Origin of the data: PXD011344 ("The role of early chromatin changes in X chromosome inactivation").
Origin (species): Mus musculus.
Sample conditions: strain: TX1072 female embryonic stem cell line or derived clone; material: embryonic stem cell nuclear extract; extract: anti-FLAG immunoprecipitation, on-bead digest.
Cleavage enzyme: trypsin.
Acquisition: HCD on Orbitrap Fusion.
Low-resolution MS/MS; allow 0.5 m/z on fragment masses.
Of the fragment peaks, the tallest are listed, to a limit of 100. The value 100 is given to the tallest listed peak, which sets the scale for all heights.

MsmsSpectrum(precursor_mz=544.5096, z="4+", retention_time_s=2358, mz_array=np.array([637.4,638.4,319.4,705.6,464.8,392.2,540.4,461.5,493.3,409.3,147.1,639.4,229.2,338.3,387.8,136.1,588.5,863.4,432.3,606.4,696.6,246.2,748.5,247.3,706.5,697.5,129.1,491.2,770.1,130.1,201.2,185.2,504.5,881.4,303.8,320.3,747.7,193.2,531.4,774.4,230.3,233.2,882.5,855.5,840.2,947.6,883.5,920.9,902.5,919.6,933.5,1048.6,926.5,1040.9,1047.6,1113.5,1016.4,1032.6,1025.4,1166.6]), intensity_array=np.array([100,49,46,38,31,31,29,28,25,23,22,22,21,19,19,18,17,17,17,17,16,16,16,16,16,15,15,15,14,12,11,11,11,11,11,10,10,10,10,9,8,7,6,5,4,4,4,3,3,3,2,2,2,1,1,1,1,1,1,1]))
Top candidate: RQAHLCVLAS(-h2o)NCDEPM(ox)YVK (prob. 35%); RQAH(ox)LCVLAS(-h2o)NCDEPMYVK (prob. 25%); RQAHLCVLASNCD(-h2o)EPM(ox)YVK (prob. 15%); RQAHLCVLASNCDE(-h2o)PM(ox)YVK (prob. 10%)
Precursor neutral mass: 2174.009 Da
Annotation under the best match: 147.1: y1, 246.2: y2, 409.3: y3, 493.3: b4, 606.4: b5, 303.8: b5^2+, 461.5: b8^2+, 531.4: b10^2+, 588.5: b11^2+, 229.2: y2-NH3, 338.3: b3-H2O, 129.1: a1 or y1-H2O, 392.2: y6^2+ or y3-NH3, 540.4: precursor-H2O^4+, 136.1: Y immonium